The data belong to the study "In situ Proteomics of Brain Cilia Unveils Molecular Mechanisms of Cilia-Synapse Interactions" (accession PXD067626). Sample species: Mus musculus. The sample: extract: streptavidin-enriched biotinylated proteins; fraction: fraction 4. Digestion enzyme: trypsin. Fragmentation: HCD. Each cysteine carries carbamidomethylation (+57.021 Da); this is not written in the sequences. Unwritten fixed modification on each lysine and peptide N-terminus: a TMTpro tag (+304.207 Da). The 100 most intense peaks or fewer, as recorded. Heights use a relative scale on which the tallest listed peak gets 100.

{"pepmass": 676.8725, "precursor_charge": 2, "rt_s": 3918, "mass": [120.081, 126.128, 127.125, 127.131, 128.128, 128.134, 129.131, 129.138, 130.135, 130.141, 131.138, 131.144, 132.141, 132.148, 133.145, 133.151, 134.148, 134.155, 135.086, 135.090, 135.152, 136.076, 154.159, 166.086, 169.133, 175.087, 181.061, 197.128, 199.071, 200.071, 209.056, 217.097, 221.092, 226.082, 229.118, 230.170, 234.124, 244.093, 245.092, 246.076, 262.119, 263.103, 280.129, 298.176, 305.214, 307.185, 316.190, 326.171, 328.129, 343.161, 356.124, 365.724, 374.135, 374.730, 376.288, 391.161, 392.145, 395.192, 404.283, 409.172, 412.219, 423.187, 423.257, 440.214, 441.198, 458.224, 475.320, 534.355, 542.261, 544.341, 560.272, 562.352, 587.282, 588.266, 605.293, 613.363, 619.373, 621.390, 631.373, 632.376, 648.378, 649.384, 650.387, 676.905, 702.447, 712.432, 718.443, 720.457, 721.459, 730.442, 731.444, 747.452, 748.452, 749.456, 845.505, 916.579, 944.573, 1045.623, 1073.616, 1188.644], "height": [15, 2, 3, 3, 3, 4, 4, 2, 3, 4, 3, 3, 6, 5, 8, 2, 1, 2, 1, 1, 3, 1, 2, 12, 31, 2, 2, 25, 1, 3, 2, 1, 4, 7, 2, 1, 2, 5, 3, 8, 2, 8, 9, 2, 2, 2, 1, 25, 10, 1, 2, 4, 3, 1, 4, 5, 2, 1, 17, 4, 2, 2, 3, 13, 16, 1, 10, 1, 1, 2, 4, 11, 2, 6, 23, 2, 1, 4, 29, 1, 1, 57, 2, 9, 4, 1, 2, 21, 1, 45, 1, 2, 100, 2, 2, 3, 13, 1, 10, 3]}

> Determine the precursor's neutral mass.
The neutral mass is 1351.730 Da, from (m/z − 1.00728) × 2.

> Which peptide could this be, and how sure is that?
{"VASSVPVENF": "99%"}

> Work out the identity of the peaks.
748.45: b5, 649.38: b4, 730.44: b5-H2O, 169.13: internal-VP-CO, 631.37: b4-H2O, 197.13: internal-VP, 326.17: internal-PVE, 605.29: y5, 720.46: a5, 404.28: b1, 120.08: imm. F, 944.57: b7, 440.21: internal-PVEN, 166.09: y1, 562.35: b3, 475.32: b2, 1073.62: b8, 280.13: y2, 263.10: y2-NH3, 133.15: reporter ion, 226.08: internal-EN-H2O, 588.27: y5-NH3, 132.14: reporter ion, 132.15: reporter ion, 391.16: y3-H2O, 244.09: internal-EN, 621.39: a4, 409.17: y3, 129.13: reporter ion, 128.13: reporter ion, 376.29: a1, 130.14: reporter ion, 131.14: reporter ion, 135.15: reporter ion, 131.14: reporter ion, 127.13: reporter ion, 130.14: reporter ion, 127.13: reporter ion, 916.58: a7, 128.13: reporter ion, 845.51: b6, 749.46: b5 iso1, 587.28: y5-H2O, 305.21: intact tag, 544.34: b3-H2O, 129.14: reporter ion, 134.16: reporter ion, 229.12: internal-VE, 262.12: y2-H2O, 392.15: y3-NH3, 133.15: reporter ion, 650.39: b4 iso1, 126.13: reporter ion, 134.15: reporter ion, 1045.62: a8, 731.44: b5-H2O iso1, 343.16: internal-VEN, 721.46: a5 iso1, 632.38: b4-H2O iso1, 534.36: a3

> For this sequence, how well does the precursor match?
Calculated m/z: 676.8727; error: -0.3 ppm.